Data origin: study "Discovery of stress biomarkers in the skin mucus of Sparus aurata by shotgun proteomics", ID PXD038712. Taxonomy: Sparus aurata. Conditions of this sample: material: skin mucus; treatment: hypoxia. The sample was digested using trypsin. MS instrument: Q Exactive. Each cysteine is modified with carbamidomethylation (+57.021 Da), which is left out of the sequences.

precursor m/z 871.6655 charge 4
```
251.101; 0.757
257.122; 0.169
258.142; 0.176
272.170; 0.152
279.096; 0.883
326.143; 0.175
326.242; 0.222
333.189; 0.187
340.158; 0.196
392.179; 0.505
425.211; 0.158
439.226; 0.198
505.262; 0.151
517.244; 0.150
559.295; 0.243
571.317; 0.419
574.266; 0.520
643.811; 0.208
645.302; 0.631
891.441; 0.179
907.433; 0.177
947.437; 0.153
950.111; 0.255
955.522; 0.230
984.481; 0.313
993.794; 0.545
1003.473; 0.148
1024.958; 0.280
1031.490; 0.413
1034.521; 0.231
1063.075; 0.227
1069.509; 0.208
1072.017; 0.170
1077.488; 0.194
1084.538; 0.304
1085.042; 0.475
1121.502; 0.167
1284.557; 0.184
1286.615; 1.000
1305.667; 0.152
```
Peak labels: 1286.62: y10; 279.10: b2; 251.10: a2; 993.79: y23+++; 392.18: b3; 1031.49: y24+++; 950.11: y22+++; 643.81: y10++; 258.14: internal EK; 947.44: y7; 505.26: b4; 517.24: internal EQMK
Ranking: {"DYLLMEEEFIRNQEQMKPLEEKQEEER": "possible"}
Neutral mass: 3482.633 Da